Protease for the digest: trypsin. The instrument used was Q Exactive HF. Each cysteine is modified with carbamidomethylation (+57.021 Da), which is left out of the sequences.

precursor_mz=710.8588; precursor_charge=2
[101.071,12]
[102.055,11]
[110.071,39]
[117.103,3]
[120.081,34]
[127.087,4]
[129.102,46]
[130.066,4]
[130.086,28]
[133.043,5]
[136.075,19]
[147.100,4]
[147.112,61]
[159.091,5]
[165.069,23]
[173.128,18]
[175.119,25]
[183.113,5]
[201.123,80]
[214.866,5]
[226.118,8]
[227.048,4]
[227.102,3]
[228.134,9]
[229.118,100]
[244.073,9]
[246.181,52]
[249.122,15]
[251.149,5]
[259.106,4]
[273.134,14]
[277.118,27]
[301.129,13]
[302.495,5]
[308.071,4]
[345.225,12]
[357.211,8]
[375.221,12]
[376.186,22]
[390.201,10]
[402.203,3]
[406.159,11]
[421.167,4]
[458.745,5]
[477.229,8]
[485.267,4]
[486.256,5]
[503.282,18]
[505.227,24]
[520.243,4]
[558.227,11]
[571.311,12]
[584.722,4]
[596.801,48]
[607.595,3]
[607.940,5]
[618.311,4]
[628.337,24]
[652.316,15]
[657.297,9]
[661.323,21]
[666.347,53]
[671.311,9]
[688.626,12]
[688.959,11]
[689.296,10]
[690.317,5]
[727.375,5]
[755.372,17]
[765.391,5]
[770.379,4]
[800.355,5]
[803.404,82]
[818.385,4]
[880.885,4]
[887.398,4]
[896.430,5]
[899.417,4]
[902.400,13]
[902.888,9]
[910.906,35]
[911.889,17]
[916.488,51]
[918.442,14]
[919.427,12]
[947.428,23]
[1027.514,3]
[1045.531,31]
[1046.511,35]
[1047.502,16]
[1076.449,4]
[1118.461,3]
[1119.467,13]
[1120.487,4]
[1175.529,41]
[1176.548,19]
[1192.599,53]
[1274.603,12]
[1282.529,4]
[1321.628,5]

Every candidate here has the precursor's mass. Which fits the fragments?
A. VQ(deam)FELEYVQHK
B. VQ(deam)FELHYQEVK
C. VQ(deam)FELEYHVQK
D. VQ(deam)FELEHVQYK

Result: B, VQ(deam)FELHYQEVK.

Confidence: secure
Annotated peaks:
101.071	immonium Q
102.055	immonium E
110.071	immonium H
120.081	immonium F
129.102	y1-18
130.086	y1-17
136.075	immonium Y
147.112	y1
201.123	a2
229.118	b2
246.181	y2
249.122	int Q(deam)F-28
251.149	int LH
273.134	int HY-28
277.118	int Q(deam)F
301.129	int HY
357.211	y3-18
375.221	y3
376.186	b3
390.201	int FEL
402.203	y6^2
406.159	int Q(deam)FE
458.745	y7^2
485.267	y4-18
486.256	y4-17
503.282	y4
505.227	b4
520.243	int YQEV
558.227	int HYQE
596.801	y9^2
618.311	b5
652.316	y10-18^2
661.323	y10^2
666.347	y5
727.375	a6
755.372	b6
803.404	y6
916.488	y7
918.442	b7
1027.514	y8-18
1045.531	y8
1175.529	b9
1192.599	y9
1274.603	b10
1321.628	y10